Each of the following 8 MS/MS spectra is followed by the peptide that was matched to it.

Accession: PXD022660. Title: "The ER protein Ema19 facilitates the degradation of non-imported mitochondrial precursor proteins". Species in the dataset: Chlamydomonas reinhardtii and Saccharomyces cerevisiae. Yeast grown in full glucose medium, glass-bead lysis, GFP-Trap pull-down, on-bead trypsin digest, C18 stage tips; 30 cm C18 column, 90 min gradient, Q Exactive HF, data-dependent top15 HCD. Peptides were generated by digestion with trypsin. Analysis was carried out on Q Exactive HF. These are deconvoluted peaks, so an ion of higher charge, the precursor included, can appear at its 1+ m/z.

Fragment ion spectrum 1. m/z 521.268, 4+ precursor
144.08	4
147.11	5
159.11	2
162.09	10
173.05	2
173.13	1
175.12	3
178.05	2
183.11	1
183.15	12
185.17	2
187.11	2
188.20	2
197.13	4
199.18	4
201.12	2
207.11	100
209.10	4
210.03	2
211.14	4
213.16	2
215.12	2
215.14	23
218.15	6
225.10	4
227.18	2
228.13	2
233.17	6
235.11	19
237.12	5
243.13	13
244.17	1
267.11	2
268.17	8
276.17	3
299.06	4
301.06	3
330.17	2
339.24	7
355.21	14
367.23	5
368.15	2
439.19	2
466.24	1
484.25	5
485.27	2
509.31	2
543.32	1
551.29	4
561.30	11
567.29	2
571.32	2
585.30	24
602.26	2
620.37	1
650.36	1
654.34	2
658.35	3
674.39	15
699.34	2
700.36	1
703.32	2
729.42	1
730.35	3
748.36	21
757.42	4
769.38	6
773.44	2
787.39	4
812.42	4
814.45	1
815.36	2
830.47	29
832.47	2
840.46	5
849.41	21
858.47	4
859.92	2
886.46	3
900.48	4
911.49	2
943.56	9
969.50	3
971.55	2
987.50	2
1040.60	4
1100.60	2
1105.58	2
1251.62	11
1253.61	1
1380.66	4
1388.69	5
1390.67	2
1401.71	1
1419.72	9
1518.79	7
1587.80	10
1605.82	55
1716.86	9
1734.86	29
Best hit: SFLESVIRDSVTYTEHAK
Probability correct: 99%
Runners-up: -
Molecular formula: C92H144N24O31
Protein match: Histone H4 (HHF1, P02309)
Residues: 61-78
Organism: Saccharomyces cerevisiae
Peak labels:
mz,ion
147.11,y1
218.15,y2
355.21,y3
484.25,y4
585.30,y5
748.36,y6
849.41,y7
1419.72,y12
1518.79,y13
1605.82,y14
1734.86,y15
235.11,b2
201.12,y2-NH3
466.24,y4-H2O
567.29,y5-H2O
730.35,y6-H2O
1401.71,y12-H2O
1587.80,y14-H2O
1716.86,y15-H2O
207.11,a2
159.11,SV-CO internal
185.17,VI-CO internal
187.11,SV internal
209.10,HA internal
213.16,VI internal
215.14,LE-CO internal
243.13,LE internal
267.11,EH internal
330.17,LES internal
368.15,TEH internal
439.19,TEHA internal

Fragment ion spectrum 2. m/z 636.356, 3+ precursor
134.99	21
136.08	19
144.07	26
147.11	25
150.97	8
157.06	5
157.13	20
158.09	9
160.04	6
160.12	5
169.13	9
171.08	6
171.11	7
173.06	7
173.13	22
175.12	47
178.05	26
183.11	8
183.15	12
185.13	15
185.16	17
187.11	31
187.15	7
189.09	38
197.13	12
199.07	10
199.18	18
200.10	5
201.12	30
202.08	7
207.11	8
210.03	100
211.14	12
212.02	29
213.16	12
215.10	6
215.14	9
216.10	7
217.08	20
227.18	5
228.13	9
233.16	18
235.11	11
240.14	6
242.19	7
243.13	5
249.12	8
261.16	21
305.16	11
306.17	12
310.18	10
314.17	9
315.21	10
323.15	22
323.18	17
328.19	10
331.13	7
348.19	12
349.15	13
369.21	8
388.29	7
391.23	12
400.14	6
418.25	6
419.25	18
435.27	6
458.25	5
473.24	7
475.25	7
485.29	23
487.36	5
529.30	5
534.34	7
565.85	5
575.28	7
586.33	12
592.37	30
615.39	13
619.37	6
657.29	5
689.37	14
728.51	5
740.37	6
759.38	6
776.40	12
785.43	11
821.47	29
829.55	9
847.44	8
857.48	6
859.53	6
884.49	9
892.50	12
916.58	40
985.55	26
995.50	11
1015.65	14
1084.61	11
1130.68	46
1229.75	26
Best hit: DTNSFLVDVSTLQVLKK
Probability correct: 99%
Runners-up: -
Molecular formula: C85H143N21O28
Protein match: Eukaryotic translation initiation factor 3 subunit I (TIF34, P40217)
Residues: 217-233
Organism: Saccharomyces cerevisiae
Peak labels:
mz,ion
147.11,y1
388.29,y3
487.36,y4
728.51,y6
829.55,y7
916.58,y8
1015.65,y9
1130.68,y10
565.85,y10^2
1229.75,y11
217.08,b2
331.13,b3
199.07,b2-H2O
400.14,b4-H2O
189.09,a2

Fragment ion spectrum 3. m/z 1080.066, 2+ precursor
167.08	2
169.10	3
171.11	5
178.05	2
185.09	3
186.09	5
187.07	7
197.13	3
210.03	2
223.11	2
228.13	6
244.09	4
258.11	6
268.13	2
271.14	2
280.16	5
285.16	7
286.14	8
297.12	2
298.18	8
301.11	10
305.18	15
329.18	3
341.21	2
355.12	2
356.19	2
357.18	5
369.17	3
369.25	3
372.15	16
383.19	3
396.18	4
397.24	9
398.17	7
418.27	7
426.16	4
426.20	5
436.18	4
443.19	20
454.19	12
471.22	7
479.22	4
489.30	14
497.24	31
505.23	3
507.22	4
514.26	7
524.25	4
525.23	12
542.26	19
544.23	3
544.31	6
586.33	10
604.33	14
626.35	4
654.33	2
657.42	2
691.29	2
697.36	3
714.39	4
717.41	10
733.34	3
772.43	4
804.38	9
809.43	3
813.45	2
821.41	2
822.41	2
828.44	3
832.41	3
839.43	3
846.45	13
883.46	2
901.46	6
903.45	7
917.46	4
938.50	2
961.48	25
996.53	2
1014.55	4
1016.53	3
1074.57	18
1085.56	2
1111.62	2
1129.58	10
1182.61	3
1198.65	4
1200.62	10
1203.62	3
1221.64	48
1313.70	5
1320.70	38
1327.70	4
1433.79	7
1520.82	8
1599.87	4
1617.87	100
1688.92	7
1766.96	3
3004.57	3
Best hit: VAGENAPSIVFIDEIDAIGTK
Probability correct: 99%
Runners-up: -
Molecular formula: C96H155N23O33
Protein match: 26S proteasome regulatory subunit 4 homolog (RPT2, P40327)
Residues: 270-290
Organism: Saccharomyces cerevisiae
Peak labels:
mz,ion
305.18,y3
418.27,y4
489.30,y5
604.33,y6
717.41,y7
846.45,y8
961.48,y9
1074.57,y10
1221.64,y11
1320.70,y12
1433.79,y13
1520.82,y14
1617.87,y15
1688.92,y16
171.11,b2
228.13,b3
357.18,b4
471.22,b5
542.26,b6
839.43,b9
938.50,b10
1085.56,b11
1198.65,b12
828.44,y8-H2O
1203.62,y11-H2O
1599.87,y15-H2O
454.19,b5-NH3
524.25,b6-H2O
525.23,b6-NH3
821.41,b9-H2O
329.18,a4
514.26,a6
167.08,PS-H2O internal
169.10,AP internal
185.09,PS internal
186.09,NA internal
187.07,GE internal
244.09,EN internal
258.11,AGE internal
280.16,PSI-H2O internal
298.18,PSI internal
301.11,GEN internal
372.15,AGEN internal
397.24,PSIV internal
505.23,FIDE internal
544.31,PSIVF internal

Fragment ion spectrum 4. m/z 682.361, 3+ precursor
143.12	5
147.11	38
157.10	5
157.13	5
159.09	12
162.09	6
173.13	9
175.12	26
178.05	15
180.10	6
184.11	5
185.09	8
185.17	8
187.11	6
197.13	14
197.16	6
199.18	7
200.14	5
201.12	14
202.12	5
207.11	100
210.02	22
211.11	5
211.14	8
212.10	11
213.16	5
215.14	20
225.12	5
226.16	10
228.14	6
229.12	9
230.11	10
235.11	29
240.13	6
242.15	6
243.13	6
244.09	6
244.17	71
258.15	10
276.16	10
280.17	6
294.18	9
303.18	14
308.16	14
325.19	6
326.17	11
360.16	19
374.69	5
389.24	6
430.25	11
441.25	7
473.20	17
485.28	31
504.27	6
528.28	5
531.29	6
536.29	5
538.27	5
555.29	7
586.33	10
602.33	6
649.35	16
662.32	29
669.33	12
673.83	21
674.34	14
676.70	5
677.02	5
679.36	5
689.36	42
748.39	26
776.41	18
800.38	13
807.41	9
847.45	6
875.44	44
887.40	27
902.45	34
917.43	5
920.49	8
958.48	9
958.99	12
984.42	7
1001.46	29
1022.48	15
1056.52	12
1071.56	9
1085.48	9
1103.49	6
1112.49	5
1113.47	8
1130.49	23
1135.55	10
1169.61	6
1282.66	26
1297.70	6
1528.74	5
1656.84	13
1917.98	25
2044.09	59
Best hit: KLTC[Carbamidomethyl]RPGLELEPFDLEK
Probability correct: 99%
Runners-up: -
Molecular formula: C91H149N23O28S
Peak labels:
mz,ion
147.11,y1
276.16,y2
389.24,y3
504.27,y4
326.17,y5^2
748.39,y6
374.69,y6^2
902.45,y15^2
958.99,y16^2
528.28,b9^2
1297.70,b11
649.35,b11^2
1656.84,b14
258.15,y2-H2O
243.13,b4-H2O^2
689.36,b12-NH3^2
676.70,precursor-NH3^3

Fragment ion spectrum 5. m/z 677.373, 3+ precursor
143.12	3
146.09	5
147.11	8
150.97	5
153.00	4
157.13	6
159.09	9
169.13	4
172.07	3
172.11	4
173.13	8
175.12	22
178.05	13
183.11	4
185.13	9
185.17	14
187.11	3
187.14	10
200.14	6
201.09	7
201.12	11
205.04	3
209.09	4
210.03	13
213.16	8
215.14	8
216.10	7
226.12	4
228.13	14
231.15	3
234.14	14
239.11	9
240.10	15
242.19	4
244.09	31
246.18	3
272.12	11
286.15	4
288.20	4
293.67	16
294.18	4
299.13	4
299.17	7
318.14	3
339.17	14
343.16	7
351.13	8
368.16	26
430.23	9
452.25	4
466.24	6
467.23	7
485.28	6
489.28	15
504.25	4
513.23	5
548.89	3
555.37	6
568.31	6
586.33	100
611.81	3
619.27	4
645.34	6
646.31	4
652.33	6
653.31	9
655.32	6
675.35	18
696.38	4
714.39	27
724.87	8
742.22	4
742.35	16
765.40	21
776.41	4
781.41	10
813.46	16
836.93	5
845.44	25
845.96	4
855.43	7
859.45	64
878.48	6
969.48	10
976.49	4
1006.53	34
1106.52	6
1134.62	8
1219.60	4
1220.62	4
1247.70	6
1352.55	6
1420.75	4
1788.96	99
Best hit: QQQVWLIKFPSNVDISK
Probability correct: 90%
Runners-up: -
Molecular formula: C94H148N24O26
Protein match: DNA-directed RNA polymerase I subunit RPA34 (RPA34, P47006)
Residues: 50-66
Organism: Saccharomyces cerevisiae
Peak labels:
mz,ion
147.11,y1
234.14,y2
859.45,y8
430.23,y8^2
1006.53,y9
1134.62,y10
1247.70,y11
586.33,b9^2
239.11,b2-H2O
240.10,b2-NH3
368.16,b3-NH3
466.24,b4-H2O
467.23,b4-NH3
652.33,b5-H2O
653.31,b5-NH3
765.40,b6-H2O
878.48,b7-H2O
776.41,b13-NH3^2
299.13,PSN internal
513.23,PSNVD internal
159.09,Imm-W

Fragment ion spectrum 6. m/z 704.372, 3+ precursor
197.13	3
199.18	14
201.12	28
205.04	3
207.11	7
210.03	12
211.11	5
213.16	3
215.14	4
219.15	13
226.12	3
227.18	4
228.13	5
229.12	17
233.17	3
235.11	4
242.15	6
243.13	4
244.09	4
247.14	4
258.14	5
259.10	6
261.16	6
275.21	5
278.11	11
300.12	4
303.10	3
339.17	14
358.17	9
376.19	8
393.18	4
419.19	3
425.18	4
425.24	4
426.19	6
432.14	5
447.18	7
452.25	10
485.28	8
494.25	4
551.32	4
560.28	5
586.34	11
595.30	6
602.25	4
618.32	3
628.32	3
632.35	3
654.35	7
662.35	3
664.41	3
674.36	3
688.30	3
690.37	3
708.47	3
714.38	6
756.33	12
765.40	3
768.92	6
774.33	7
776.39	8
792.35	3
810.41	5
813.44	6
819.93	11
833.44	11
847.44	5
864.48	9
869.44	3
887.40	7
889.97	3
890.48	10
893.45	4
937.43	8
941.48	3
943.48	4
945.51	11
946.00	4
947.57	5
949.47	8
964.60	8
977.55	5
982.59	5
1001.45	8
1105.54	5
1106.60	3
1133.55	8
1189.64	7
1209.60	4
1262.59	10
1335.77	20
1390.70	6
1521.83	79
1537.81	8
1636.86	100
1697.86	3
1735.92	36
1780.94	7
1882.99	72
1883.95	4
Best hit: EVFVDGEANWPLPVNIRR
Probability correct: 90%
Runners-up: -
Molecular formula: C96H147N27O27
Protein match: DNA-directed RNA polymerase II subunit RPB1 (RPO21, P04050)
Residues: 945-962
Organism: Saccharomyces cerevisiae
Peak labels:
mz,ion
964.60,y8
1335.77,y11
1521.83,y13
1636.86,y14
1735.92,y15
1882.99,y16
229.12,b2
376.19,b3
810.41,y14-NH3^2
211.11,b2-H2O
358.17,b3-H2O
201.12,a2
197.13,PV internal
219.15,VF-CO internal
228.13,NI internal
247.14,VF internal
419.19,FVDG internal

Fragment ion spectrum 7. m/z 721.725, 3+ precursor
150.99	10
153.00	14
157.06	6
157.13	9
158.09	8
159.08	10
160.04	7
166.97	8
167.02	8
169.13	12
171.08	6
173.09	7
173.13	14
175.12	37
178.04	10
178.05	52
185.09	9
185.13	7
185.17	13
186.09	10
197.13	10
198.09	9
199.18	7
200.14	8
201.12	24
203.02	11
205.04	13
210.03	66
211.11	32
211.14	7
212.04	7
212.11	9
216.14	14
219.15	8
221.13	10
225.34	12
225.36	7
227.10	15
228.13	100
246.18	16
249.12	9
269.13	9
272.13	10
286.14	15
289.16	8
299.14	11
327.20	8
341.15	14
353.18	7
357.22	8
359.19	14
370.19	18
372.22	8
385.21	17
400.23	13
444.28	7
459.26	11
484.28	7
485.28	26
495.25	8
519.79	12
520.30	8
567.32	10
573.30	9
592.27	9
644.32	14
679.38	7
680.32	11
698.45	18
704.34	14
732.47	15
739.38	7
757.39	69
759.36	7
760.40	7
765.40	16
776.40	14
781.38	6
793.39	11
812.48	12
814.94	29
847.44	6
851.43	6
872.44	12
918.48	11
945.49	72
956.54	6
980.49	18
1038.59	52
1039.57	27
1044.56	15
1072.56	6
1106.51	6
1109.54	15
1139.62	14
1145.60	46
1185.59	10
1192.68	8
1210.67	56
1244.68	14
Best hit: SKTAAPSNPVATPENPELIVK
Probability correct: 90%
Runners-up: -
Molecular formula: C95H159N25O32
Protein match: Uncharacterized protein YGR130C (YGR130C, P53278)
Residues: 390-410
Organism: Saccharomyces cerevisiae
Peak labels:
mz,ion
246.18,y2
698.45,y6
812.48,y7
1038.59,y9
519.79,y9^2
1139.62,y10
1210.67,y11
216.14,b2
459.26,b5
757.39,b8
1192.68,y11-H2O
221.13,b5-H2O^2
739.38,b8-H2O
370.19,b8-H2O^2
299.14,PSN internal
341.15,PEN internal
372.22,KTAA internal
680.32,PENPEL internal

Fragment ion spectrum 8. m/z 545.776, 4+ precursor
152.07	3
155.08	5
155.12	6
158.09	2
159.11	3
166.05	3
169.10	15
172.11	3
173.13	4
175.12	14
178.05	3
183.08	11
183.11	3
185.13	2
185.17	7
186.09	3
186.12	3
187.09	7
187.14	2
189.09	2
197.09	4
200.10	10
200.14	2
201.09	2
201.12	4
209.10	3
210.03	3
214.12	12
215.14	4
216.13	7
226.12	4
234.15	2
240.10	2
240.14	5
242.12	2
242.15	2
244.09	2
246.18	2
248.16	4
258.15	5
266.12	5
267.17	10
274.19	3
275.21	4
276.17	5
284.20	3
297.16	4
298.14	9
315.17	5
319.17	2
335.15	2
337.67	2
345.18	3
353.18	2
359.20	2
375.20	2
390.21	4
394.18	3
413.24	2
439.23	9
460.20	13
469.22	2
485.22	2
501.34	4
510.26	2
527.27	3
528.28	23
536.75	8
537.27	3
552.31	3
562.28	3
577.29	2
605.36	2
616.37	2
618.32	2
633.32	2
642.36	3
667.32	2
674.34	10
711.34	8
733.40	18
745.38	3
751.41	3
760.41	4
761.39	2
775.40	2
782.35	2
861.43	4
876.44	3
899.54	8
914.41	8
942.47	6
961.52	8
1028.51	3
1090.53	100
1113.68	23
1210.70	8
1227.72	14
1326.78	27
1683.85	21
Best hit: AQPAEPQAEKKQEAPAEETK
Probability correct: 90%
Runners-up: -
Molecular formula: C92H150N26O35
Protein match: Dihydrolipoyllysine-residue acetyltransferase component of pyruvate dehydrogenase complex, mitochondrial (LAT1, P12695)
Residues: 137-156
Organism: Saccharomyces cerevisiae
Peak labels:
mz,ion
248.16,y2
577.29,y5
674.34,y6
337.67,y6^2
745.38,y7
1683.85,y15
942.47,y17^2
200.10,b2
297.16,b3
359.20,y3-H2O
183.08,b2-NH3
172.11,a2